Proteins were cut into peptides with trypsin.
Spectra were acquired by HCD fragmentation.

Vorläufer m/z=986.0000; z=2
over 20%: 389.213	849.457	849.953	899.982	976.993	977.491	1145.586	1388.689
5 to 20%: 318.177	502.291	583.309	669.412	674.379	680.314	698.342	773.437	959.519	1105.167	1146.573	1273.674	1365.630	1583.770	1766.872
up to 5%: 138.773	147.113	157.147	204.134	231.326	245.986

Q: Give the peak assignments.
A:
  147.113 y1 +K
  204.134 y2 +G
  318.177 y3 +N
  389.213 y4 +A
  502.291 y5 +I
  674.379 y7 +AT
  773.437 y8 +V
  959.519 y10 +GE
  1145.586 y12 +GQ(+0.98)
  1273.674 y13 +K
  1388.689 y14 +D
  849.457 y17²⁺ +PVL
  899.982 y18²⁺ +T
  583.309 b6
  698.342 b7 +D
  680.314 b7-H2O
  976.993 parent-H2O²⁺
  977.491 parent-NH3²⁺
  849.953 y17²⁺ M+1

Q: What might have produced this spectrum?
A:
1) GDTPVLDKGQ(+0.98)GEVATIANGK [0.99]

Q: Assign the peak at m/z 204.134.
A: What appears at m/z 204.134 is y2, namely the last 2 residues (GK), charge 1+.